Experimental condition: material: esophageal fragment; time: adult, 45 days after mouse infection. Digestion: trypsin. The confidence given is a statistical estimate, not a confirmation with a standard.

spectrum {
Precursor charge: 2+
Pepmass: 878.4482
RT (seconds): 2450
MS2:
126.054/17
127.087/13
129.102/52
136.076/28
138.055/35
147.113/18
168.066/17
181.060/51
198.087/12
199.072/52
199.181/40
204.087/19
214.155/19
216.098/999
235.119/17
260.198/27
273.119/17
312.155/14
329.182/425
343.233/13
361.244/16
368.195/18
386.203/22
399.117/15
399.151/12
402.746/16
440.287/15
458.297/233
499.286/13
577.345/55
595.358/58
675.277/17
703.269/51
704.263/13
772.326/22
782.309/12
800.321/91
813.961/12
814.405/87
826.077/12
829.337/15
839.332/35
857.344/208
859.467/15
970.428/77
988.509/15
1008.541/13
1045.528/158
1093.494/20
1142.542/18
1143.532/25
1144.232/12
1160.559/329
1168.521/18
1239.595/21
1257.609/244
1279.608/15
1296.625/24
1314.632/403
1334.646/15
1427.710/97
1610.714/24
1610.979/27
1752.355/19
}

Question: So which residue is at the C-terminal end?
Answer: K (lysine).

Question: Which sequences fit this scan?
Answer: SQIIGPN[Deamidated]GETYHPTLK - 99%

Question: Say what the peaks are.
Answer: 129.102 = y1-H2O, 136.076 = imm(Y), 147.113 = y1, 198.087 = b2-H2O, 199.072 = b2-NH3, 216.098 = b2, 235.119 = internal HP, 260.198 = y2, 312.155 = b3-NH3, 329.182 = b3, 343.233 = y3-H2O, 361.244 = y3, 399.151 = internal PN[Deamidated]GE, 440.287 = y4-H2O, 458.297 = y4, 499.286 = b5, 577.345 = y5-H2O, 595.358 = y5, 859.467 = y7, 988.509 = y8, 1045.528 = y9, 1142.542 = y10-H2O, 1143.532 = b11-H2O, 1160.559 = y10, 1239.595 = y11-H2O, 1257.609 = y11, 1296.625 = y12-H2O, 1314.632 = y12, 1427.710 = y13

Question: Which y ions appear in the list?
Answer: y1, y2, y3, y4, y5, y7, y8, y9, y10, y11, y12 and y13.

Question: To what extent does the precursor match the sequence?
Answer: Referenced to the computed m/z of 878.4492, the error is -1.2 ppm.

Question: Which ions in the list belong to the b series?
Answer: b2, b3 and b5.

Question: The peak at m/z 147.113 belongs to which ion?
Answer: The ion observed at m/z 147.113 is y1. It represents the last residue (K), charge 1+.